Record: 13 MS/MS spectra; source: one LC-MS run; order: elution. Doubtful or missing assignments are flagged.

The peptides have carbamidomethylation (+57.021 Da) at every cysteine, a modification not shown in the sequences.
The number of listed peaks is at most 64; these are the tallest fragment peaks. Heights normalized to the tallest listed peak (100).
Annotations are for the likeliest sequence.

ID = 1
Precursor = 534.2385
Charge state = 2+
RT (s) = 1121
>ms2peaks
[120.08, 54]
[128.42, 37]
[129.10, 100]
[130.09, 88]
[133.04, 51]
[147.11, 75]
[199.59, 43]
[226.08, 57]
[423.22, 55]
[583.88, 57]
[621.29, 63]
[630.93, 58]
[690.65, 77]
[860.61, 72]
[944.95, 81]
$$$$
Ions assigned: nothing assigned
Peptide candidates: not identified

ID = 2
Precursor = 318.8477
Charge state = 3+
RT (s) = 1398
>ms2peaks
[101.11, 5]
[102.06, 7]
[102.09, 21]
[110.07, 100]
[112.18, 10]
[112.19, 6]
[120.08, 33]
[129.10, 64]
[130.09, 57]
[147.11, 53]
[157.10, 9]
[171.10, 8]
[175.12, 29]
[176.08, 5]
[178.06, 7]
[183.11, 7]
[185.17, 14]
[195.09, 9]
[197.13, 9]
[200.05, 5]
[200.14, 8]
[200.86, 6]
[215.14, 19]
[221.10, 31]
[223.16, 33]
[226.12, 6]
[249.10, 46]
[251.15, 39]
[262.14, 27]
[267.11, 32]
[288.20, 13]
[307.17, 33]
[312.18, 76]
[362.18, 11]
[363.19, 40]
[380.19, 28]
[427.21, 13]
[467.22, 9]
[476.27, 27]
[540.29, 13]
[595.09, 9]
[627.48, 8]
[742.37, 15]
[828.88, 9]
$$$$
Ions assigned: 147.11 [y1 +K] | 262.14 [y2 +D] | 363.19 [y3 +T] | 476.27 [y4 +L] | 307.17 [y5++ +H] | 742.37 [y6 +E] | 129.10 [y1-H2O] | 130.09 [y1-NH3] | 185.17 [a2] | 362.18 [IEH-H2O internal] | 380.19 [IEH internal] | 101.11 [immonium K] | 102.06 [immonium E] | 110.07 [immonium H]
Peptide candidates: {"VIEHLTDK": "very high, 98%"}
Modifications: none | Chemical formula: C42H71N11O14 | Protein: Methyl-accepting chemotaxis protein (TPE_1979, S6A117) | Residues whose order the peaks leave open: V1-I2

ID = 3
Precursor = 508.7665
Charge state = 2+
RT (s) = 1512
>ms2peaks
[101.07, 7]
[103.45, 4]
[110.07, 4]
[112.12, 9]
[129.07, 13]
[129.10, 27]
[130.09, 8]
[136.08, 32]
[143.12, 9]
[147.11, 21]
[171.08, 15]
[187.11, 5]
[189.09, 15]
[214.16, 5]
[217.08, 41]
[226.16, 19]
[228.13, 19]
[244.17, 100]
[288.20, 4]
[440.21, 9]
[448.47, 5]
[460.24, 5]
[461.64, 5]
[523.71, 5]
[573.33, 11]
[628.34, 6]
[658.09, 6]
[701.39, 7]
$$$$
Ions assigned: 147.11 [y1 +K] | 244.17 [y2 +P] | 460.24 [y4 +TD] | 573.33 [y5 +I] | 701.39 [y6 +Q] | 217.08 [b2 +TD] | 129.10 [y1-H2O] | 130.09 [y1-NH3] | 226.16 [y2-H2O] | 189.09 [a2] | 228.13 [VQ internal] | 101.07 [immonium Q]
Peptide candidates: {"TDVQITDPK": "high, 95%"}
Modifications: none | Chemical formula: C43H73N11O17 | Protein: Flagellin FlaG (TPE_2207, S6A4R0) | Residues whose order the peaks leave open: T1-D2, T6-D7

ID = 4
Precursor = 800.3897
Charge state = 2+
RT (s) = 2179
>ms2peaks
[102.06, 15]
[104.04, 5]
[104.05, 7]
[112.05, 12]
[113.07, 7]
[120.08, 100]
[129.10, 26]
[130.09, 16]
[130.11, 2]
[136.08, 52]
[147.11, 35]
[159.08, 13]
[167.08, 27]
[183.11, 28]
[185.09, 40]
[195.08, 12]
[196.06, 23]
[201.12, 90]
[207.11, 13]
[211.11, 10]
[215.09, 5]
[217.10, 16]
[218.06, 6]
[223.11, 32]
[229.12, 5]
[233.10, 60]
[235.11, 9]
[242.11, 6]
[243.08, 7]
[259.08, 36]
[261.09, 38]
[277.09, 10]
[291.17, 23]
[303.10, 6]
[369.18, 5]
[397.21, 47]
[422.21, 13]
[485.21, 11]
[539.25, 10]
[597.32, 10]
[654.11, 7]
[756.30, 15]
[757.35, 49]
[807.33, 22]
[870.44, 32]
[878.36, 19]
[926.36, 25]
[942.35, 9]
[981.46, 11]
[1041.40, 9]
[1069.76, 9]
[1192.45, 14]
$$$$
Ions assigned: 147.11 [y1 +K] | 397.21 [y3 +SY] | 597.32 [y5 +SI] | 757.35 [y6 +C] | 870.44 [y7 +I] | 229.12 [b2 +EV] | 129.10 [y1-H2O] | 130.09 [y1-NH3] | 981.46 [y8-NH3] | 211.11 [b2-H2O] | 369.18 [b4-H2O] | 102.06 [a1] | 201.12 [a2] | 136.08 [immonium Y]
Peptide candidates: {"EVTGTNQICSISYK": "high, 90%"}
Modifications: only the fixed ones | Chemical formula: C67H110N18O25S | Protein: Pyruvate kinase (pyk, S6A906) | Residues whose order the peaks leave open: E1-V2, T3-Q7, S10-I11, S12-Y13

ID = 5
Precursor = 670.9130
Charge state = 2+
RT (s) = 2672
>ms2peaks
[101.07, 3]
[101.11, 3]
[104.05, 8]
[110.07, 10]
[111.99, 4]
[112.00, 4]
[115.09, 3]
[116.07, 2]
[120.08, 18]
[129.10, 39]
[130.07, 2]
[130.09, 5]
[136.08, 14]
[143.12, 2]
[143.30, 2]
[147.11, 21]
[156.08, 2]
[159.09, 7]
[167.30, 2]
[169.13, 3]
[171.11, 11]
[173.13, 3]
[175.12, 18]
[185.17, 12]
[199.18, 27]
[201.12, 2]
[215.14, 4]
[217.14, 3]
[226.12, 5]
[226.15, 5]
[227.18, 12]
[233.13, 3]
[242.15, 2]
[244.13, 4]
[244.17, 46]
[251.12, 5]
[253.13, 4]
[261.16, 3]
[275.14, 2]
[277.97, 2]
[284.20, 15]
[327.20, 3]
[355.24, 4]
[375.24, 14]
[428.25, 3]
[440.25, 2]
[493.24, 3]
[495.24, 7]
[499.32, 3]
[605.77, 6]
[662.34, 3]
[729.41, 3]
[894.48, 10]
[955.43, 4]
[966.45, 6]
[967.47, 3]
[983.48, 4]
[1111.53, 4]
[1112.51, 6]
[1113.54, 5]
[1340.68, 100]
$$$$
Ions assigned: 147.11 [y1 +K] | 244.17 [y2 +P] | 499.32 [y5 +VGV] | 244.13 [b2 +KD] | 729.41 [b7] | 129.10 [y1-H2O] | 130.09 [y1-NH3] | 226.15 [y2-H2O] | 226.12 [b2-H2O] | 440.25 [b4-H2O] | 101.11 [a1]
Peptide candidates: {"KDLTITGIVGVPK": "high, 85%"}
Modifications: none | Chemical formula: C61H109N15O18 | Protein: Redox-sensing transcriptional repressor Rex (rex, S6A4E3) | Residues whose order the peaks leave open: K1-D2, L3-G7, V9-V11

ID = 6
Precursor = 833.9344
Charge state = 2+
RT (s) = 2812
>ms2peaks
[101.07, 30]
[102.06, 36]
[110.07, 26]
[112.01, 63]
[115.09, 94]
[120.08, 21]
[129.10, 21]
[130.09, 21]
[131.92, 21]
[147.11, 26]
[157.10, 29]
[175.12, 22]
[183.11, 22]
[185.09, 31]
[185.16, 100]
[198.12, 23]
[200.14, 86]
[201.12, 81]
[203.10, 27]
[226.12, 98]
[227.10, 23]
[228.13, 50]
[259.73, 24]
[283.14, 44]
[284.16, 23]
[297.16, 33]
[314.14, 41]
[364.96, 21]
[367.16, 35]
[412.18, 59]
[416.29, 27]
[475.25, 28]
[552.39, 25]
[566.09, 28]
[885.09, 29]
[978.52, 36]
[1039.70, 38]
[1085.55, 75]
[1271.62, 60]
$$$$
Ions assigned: nothing assigned
Peptide candidates: unknown

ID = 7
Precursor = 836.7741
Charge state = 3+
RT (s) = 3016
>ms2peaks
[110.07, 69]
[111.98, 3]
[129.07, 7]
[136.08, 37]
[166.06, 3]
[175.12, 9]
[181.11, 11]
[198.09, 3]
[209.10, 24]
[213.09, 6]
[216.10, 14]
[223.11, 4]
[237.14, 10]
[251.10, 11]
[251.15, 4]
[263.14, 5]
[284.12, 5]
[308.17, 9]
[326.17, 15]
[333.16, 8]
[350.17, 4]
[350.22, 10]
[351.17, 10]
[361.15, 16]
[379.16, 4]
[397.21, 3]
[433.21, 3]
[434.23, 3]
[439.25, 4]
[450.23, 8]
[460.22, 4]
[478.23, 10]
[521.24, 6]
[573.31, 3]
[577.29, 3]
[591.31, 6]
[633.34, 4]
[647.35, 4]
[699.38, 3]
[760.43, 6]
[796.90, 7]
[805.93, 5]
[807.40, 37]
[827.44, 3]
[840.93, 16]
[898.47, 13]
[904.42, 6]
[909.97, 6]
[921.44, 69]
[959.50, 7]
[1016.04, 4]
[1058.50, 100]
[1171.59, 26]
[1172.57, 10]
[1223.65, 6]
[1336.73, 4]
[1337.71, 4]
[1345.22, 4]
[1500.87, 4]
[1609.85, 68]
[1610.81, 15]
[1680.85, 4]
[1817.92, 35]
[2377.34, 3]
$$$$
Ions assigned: nothing assigned
Peptide candidates: no confident match
Seems to contain ions of: GASYVLVHAPDLLLHNGSTQTGTR (3+, m/z 836.44): 129.07 [b2] | 175.12 [y1] | 216.10 [b3] | 379.16 [b4] | 478.23 [b5] | 591.31 [b6] | 807.40 [y8] | 827.44 [b8] | 921.44 [y9] | 1058.50 [y10] | 1171.59 [y11] | 1223.65 [b12] | 1336.73 [b13] | 1817.92 [y17]

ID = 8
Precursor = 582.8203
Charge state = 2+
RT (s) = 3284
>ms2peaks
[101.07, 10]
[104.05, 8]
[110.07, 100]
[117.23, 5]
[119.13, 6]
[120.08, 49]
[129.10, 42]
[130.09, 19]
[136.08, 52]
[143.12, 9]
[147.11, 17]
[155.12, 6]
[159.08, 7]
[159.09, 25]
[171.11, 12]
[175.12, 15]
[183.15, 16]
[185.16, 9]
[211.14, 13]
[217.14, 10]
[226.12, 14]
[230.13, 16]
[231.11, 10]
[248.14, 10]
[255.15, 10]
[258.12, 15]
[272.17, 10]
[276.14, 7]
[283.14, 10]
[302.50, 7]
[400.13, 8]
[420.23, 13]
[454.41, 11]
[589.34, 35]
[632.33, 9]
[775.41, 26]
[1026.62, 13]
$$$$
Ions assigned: nothing assigned
Peptide candidates: none found

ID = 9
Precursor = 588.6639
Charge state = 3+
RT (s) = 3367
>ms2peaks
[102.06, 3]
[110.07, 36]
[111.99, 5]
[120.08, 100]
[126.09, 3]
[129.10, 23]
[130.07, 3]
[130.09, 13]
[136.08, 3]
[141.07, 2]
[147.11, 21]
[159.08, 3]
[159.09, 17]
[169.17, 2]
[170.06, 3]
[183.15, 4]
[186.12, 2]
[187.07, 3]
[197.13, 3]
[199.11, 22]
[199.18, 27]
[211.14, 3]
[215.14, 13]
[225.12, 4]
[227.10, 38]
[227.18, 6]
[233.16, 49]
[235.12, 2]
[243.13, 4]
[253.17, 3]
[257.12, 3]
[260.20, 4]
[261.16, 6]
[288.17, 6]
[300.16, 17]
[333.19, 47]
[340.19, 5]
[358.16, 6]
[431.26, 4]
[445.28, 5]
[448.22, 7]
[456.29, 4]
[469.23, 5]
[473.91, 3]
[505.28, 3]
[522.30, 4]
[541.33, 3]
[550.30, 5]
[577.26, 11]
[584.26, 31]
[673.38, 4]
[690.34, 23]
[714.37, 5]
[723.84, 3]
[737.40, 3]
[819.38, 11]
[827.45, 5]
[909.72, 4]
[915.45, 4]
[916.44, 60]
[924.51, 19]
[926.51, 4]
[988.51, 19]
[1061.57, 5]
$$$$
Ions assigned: nothing assigned
Peptide candidates: none found

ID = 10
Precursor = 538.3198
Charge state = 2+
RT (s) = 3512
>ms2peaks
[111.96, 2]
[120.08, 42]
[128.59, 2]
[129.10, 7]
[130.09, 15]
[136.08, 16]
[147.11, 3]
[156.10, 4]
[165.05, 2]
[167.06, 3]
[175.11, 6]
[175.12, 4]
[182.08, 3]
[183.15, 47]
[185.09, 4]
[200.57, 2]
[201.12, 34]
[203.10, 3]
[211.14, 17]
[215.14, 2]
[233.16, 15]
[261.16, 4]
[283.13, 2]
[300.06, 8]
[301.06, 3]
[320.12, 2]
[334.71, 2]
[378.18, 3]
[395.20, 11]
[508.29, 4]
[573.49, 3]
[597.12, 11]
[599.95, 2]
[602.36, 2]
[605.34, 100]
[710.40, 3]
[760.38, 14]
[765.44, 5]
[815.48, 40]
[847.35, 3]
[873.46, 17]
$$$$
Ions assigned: 175.12 [y1 +R] | 395.20 [y3 +YG] | 508.29 [y4 +L] | 605.34 [y5 +P] | 815.48 [y7 +PL] | 261.16 [b2 +LF] | 378.18 [y3-NH3] | 233.16 [a2] | 183.15 [PL-CO internal] | 211.14 [PL internal] | 120.08 [immonium F] | 136.08 [immonium Y]
Peptide candidates: {"LFPLPLYGR": "moderate, 70%"}

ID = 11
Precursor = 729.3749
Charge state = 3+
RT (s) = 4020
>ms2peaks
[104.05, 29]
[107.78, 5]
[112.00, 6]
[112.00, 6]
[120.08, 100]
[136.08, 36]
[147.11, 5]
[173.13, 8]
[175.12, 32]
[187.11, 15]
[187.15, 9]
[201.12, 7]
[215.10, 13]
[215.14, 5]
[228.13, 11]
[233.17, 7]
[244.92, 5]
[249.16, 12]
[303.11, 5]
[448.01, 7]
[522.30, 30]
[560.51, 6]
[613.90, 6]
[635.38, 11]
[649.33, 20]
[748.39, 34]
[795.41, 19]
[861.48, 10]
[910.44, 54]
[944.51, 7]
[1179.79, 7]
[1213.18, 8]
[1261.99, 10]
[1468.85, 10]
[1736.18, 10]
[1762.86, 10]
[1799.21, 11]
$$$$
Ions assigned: 175.12 [y1 +R] | 522.30 [y4 +FSI] | 635.38 [y5 +I] | 795.41 [y6 +C] | 910.44 [y7 +D] | 649.33 [b6] | 748.39 [b7 +V] | 861.48 [b8 +I] | 173.13 [SI-CO internal] | 201.12 [SI internal] | 228.13 [NI internal] | 303.11 [MGN internal] | 104.05 [immonium M] | 120.08 [immonium F]
Peptide candidates: {"TPLHEAVIMGNIDCIFSIR": "high, 90%"}
Modifications: only the fixed ones | Chemical formula: C96H156N26O28S2 | Protein: Ankyrin repeat-containing protein (TPE_0240, S6A2J8) | Residues whose order the peaks leave open: T1-A6, M9-I12, F16-I18

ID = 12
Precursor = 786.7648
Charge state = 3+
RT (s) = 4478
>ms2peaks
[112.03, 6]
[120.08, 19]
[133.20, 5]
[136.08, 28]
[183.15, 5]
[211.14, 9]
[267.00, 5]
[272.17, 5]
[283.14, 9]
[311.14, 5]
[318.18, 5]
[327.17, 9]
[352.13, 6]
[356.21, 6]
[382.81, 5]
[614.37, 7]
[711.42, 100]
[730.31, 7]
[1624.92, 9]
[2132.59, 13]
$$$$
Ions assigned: 272.17 [y2 +PR] | 614.37 [y6] | 711.42 [y7 +P] | 356.21 [y7++] | 311.14 [b2 +YF] | 283.14 [a2] | 183.15 [PL-CO internal] | 211.14 [PL internal] | 327.17 [PSAA internal] | 120.08 [immonium F] | 136.08 [immonium Y]
Peptide candidates: {"YFSVPLIIENSGDLVPSAAIPR": "low, 60%"}

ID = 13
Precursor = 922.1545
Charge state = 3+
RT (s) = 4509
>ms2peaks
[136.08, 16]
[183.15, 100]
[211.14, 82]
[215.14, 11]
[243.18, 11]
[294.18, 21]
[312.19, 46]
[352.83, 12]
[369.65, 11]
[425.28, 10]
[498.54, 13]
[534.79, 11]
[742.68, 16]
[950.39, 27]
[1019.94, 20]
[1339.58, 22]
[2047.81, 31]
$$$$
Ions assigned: 1339.58 [y11] | 211.14 [b2 +IP] | 425.28 [b4 +IT] | 183.15 [a2] | 215.14 [IT internal] | 294.18 [PIT-H2O internal] | 312.19 [PIT internal] | 136.08 [immonium Y]
Peptide candidates: {"IPITPIAQTTYILELFHGATCNYK": "low, 60%"}

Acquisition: Conditions of this sample: organism: Treponema pedis; material: cell pellet. enzyme=trypsin. MS/MS acquired on Q Exactive.